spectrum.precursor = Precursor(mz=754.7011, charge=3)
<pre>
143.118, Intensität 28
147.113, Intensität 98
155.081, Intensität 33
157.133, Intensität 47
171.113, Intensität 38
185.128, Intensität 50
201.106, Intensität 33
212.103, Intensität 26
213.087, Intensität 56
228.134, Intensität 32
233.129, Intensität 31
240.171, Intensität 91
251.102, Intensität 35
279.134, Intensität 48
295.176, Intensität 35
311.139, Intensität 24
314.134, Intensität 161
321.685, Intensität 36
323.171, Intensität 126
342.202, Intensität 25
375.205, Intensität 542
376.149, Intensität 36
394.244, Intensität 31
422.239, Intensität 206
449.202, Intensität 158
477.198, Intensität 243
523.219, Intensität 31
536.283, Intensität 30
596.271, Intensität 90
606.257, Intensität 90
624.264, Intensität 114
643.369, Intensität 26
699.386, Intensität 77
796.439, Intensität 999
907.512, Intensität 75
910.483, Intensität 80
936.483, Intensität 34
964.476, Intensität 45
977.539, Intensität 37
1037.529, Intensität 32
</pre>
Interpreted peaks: int. GL-CO 143.118; y1 147.113; int. PG 155.081; a2 157.133; int. GL 171.113; b2 185.128; int. NP 212.103; int. LN 228.134; y6^2+ 321.685; int. PGPA 323.171; y3 375.205; int. PGPAV 422.239; y7 699.386; y8 796.439; y9 910.483
Likeliest peptide: LAFSTADSGGGMSGLNPGPAVPMK - 90%
Precursor error: -0.3 ppm | Matched intensity: 60% | Cleavages seen: 7 of 23 | Source protein: CUGBP Elav-like family member 6 (Celf6, Q7TN33) | Protein positions: 18-41 | Protein's organism: Mus musculus | Measured neutral mass: 2261.081 Da

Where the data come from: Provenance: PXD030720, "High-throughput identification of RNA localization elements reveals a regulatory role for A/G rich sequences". Species sampled: Mus musculus. Sample details: material: RNA pull-down eluate from differentiated neuronal cell lysate; extract: desthiobiotinylated RNA affinity purification. The proteins had been digested by trypsin. Spectra from Q Exactive HF. Multiply charged fragments may be listed at their singly charged m/z, since the data were charge-deconvoluted.